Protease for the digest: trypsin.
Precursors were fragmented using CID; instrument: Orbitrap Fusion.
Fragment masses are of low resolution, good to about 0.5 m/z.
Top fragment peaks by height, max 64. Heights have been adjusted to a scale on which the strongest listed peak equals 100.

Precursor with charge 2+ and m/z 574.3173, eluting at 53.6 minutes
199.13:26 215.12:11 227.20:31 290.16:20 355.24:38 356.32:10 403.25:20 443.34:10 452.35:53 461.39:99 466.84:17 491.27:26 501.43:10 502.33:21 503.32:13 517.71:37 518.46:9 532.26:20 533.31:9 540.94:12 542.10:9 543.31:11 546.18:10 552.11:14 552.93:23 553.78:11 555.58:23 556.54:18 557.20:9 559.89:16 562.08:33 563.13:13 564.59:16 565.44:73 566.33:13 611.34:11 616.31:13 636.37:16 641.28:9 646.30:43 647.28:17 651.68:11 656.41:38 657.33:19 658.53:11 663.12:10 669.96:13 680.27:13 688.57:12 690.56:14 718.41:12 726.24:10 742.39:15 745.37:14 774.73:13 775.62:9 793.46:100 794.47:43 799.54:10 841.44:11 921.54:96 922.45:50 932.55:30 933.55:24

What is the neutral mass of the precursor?
Using (m/z − 1.00728) × 2, the mass is 1146.620 Da.

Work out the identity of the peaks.
y6 = 793.46, y7++ = 461.39, y7 = 921.54, precursor-H2O++ = 565.44, y7 isotope = 922.45, y6 isotope = 794.47, y5 = 646.30, b3 = 355.24, y8++ = 517.71, b2 = 227.20, a2 = 199.13, b4 = 502.33, y2 = 290.16, y4 = 532.26, y3 = 403.25, y5 isotope = 647.28, b6 = 745.37, b5 = 616.31, b7-NH3 = 841.44, b3 isotope = 356.32, y4 isotope = 533.31

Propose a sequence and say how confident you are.
ILQFNEIDR [secure]

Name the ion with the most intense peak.
m/z 793.46: y6, the last 6 residues (FNEIDR), charge 1+.

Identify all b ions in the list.
b2, b3, b4, b5 and b6.